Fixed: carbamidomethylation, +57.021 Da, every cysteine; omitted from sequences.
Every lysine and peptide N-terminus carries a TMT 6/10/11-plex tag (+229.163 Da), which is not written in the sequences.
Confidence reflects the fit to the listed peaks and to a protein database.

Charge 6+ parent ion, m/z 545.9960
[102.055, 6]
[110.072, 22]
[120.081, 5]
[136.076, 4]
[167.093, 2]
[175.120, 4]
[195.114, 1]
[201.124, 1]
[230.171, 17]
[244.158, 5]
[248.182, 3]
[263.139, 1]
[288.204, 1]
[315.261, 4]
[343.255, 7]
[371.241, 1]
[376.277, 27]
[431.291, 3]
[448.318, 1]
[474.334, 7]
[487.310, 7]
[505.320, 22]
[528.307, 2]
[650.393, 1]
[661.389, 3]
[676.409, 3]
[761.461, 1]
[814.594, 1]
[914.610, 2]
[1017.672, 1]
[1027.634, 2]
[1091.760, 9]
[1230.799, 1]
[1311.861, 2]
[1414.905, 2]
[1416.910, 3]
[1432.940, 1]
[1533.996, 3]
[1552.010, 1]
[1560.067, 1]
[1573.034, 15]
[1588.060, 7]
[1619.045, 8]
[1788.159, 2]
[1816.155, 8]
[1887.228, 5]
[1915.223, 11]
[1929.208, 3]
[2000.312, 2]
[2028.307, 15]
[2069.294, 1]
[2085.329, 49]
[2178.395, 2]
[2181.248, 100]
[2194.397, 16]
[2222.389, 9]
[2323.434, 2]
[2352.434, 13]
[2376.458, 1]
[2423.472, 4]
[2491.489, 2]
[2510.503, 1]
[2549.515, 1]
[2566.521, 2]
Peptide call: IGNFIVKKPMVLGHEASGTVEK (confidence 0.99)
Modifications: only the fixed ones
Elemental formula: C138[13C]16H256N32[15N]4O38S
Calculated mass: 3269.9345 Da
Share of listed intensity explained: 55%
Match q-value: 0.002
Organism: Homo sapiens
Observed mass: 3269.932 Da
Fragment ions: y1 376.277, y2 505.320, b1 343.255, b4 661.389, b7 1230.799, b8 1588.060, b10 1816.155, b11 1915.223, b12 2028.307, b13 2085.329, b14 2222.389, b18 2566.521, y2-H2O 487.310, y2-H2O^2 244.158, b17-H2O 2491.489, b18-NH3 2549.515, a1 315.261, a8 1560.067, a10 1788.159, a11 1887.228, a12 2000.312, a14 2194.397, int(TV) 201.124, int(VKK) 814.594, immonium E 102.055, immonium H 110.072, immonium F 120.081, tag ion 230.171

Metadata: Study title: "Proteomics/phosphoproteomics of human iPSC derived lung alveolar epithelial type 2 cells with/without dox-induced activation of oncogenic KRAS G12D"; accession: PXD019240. The sample comes from Homo sapiens. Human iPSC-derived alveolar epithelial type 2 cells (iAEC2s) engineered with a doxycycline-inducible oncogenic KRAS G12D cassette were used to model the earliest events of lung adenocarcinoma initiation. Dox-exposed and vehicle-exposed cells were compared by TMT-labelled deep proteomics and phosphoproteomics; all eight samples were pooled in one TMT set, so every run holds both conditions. Experimental condition: strain: iPSC line with NKX2-1 GFP and SFTPC tdTomato reporters; material: iPSC-derived alveolar epithelial type 2 cells; genotype: doxycycline-inducible KRAS G12D in AAVS1; extract: whole proteome; tmt mix: doxycycline vs vehicle. Enzyme used for proteolysis: trypsin. Instrument = Q Exactive HF-X. Note that fragments of known charge are reported as if singly charged.